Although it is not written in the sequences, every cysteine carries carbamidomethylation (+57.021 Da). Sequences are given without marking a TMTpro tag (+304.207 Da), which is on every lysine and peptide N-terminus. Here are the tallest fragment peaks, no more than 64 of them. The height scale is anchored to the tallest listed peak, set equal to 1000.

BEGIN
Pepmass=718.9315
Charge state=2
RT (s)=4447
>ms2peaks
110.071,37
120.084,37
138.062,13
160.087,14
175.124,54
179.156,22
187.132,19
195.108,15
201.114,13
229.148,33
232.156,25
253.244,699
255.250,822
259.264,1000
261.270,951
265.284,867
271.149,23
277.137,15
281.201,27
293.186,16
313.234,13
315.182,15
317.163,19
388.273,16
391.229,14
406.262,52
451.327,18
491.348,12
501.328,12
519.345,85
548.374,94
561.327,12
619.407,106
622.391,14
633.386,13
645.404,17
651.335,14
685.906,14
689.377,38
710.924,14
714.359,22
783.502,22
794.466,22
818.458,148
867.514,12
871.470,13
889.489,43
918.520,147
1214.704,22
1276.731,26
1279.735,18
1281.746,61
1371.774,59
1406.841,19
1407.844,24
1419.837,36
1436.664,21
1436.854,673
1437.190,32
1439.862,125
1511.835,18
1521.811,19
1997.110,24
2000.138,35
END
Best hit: TLPSDAPK
Certainty: 70%
Runners-up: -
Precursor neutral mass: 1435.848 Da
Peaks accounted for:
1436.854  precursor
818.458  b5
918.520  y6
619.407  y3
548.374  y2
519.345  b2
406.262  b1
889.489  b6
451.327  y1
871.470  b6-H2O
491.348  a2
501.328  b2-H2O

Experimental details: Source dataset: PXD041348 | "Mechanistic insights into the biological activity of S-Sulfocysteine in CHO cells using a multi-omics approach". This one is from Cricetulus griseus. Sample details: run type: fraction series; strain: CHO-K1 GS; material: cells; extract: tryptic peptides, high pH reversed-phase fraction; fraction: fraction 3. Digestion was done with trypsin. Acquisition instrument: timsTOF Pro.